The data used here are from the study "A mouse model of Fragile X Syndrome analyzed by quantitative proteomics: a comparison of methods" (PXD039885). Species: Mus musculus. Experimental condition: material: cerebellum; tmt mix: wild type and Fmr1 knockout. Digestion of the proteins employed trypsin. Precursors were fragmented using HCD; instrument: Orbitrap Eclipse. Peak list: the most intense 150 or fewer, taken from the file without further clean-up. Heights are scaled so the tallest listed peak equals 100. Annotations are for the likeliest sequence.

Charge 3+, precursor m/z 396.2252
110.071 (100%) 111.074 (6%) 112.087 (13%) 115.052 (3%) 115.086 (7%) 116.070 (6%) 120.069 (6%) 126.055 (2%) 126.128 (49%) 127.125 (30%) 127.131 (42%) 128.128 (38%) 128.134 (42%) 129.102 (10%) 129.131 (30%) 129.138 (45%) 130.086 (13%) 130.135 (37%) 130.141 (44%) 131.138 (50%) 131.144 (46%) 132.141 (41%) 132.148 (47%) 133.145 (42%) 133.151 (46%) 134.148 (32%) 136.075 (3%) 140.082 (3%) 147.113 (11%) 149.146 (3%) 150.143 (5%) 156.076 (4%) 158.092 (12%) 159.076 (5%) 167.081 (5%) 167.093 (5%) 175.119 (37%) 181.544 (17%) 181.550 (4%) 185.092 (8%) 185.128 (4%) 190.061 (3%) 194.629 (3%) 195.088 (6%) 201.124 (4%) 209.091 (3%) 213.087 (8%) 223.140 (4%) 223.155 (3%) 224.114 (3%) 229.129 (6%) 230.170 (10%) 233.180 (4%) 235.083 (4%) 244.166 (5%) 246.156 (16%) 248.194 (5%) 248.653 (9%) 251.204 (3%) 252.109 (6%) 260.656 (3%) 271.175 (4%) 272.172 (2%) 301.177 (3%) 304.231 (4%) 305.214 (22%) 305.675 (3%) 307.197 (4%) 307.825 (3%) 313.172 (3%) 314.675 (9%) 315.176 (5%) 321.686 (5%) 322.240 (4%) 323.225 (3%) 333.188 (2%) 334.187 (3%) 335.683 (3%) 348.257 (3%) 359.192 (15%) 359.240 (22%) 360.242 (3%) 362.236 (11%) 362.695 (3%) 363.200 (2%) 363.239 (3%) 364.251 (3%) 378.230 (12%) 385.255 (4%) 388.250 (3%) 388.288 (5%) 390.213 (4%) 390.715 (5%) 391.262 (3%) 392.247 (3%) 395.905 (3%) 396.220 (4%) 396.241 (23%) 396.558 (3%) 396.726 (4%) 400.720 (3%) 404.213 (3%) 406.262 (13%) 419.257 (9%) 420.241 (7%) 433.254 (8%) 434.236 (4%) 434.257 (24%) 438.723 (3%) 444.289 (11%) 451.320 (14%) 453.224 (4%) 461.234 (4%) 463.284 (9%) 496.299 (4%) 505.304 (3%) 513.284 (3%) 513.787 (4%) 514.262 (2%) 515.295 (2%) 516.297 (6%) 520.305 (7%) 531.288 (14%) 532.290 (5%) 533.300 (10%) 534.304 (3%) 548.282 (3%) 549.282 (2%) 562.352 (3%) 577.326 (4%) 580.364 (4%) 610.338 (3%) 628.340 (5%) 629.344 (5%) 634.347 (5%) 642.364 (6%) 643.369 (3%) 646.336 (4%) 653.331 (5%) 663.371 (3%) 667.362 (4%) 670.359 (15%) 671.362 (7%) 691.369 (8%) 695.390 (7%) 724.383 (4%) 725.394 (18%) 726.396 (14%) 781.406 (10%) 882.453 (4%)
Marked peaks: y1 175.119; y2 246.156; y3 359.240; y4 496.299; y4²⁺ 248.653; y6 610.338; y6²⁺ 305.675; y7 667.362; y7²⁺ 334.187; y8 724.383; y8²⁺ 362.695; y9 781.406; b1 406.262; b2 463.284; b3 520.305; b4 577.326; b5 634.347; b6 691.369; y1-NH3 158.092; y2-NH3 229.129; a6 663.371; int GGH 252.109; immonium H 110.071; immonium R-NH3 112.087; tag ion 305.214; reporter 126.128; reporter 127.125; reporter 127.131; reporter 128.128; reporter 128.134; reporter 129.131; reporter 129.138; reporter 130.135; reporter 130.141; reporter 131.138; reporter 131.144; reporter 132.141; reporter 132.148; reporter 133.145; reporter 133.151; reporter 134.148; immonium H 13C 111.074; y3 13C 360.242; y8²⁺ 13C 363.200
Call: [+304.2071]-TGGGGGHLAR
Confidence: confident, 99%
Backbone bonds with an ion: 9 of 9; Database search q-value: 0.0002; Source protein: Bromodomain PHD finger transcription factor (Bptf, A2A654); Species: Mus musculus; Residues the ladder does not order: none